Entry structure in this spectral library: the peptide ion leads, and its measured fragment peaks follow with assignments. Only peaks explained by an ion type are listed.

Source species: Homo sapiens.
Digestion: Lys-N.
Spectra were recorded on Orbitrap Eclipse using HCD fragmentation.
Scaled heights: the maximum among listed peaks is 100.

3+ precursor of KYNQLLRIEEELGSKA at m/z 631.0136
m/z 136.08 I 40 Imm-Y / m/z 198.12 I 17 internal-SK-H2O / m/z 201.12 I 17 y2-NH3 / m/z 216.13 I 47 internal-SK / m/z 218.15 I 42 y2 / m/z 274.16 I 8 b2-H2O / m/z 292.16 I 10 b2 / m/z 305.18 I 13 y3 / m/z 362.20 I 18 y4 / m/z 458.77 I 11 b7(2+) /
m/z 475.28 I 13 y5 / m/z 579.84 I 9 b9(2+) / m/z 622.84 I 11 y11(2+) / m/z 625.01 I 16 precursor-H2O(3+) / m/z 625.34 I 66 precursor-NH3(3+) / m/z 644.36 I 33 b10(2+) / m/z 679.39 I 8 y12(2+) / m/z 700.37 I 25 b11-NH3(2+) / m/z 708.88 I 89 b11(2+) / m/z 743.41 I 20 y13(2+) /
m/z 765.42 I 29 b12(2+) / m/z 784.92 I 9 b13-H2O(2+) / m/z 785.42 I 12 b13-NH3(2+) / m/z 791.43 I 9 y14-H2O(2+) / m/z 791.92 I 10 y14-NH3(2+) / m/z 793.93 I 50 b13(2+) / m/z 800.44 I 77 y14(2+) / m/z 828.44 I 23 b14-H2O(2+) / m/z 837.45 I 39 b14(2+) / m/z 872.96 I 9 y15-H2O(2+) /
m/z 873.46 I 12 y15-NH3(2+) / m/z 881.97 I 100 y15(2+) / m/z 1416.74 I 8 b11
Chance of being right: 99%

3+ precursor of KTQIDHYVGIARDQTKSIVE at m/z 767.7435
m/z 136.08 I 81 Imm-Y / m/z 148.06 I 42 y1 / m/z 247.13 I 81 y2 / m/z 443.72 I 61 b7(2+) / m/z 493.26 I 40 b8(2+) / m/z 521.76 I 29 b9(2+) / m/z 691.36 I 39 y18(3+) / m/z 723.38 I 46 b6 / m/z 725.05 I 38 y19(3+) / m/z 762.08 I 64 precursor-NH3(3+) /
m/z 813.43 I 57 b14(2+) / m/z 854.94 I 45 b15-H2O(2+) / m/z 863.95 I 100 b15(2+) / m/z 927.99 I 90 b16(2+) / m/z 962.50 I 66 b17-H2O(2+) / m/z 971.50 I 59 b17(2+) / m/z 972.52 I 60 y17(2+) / m/z 1028.04 I 69 b18(2+) / m/z 1087.06 I 80 y19(2+)
Chance of being right: 99%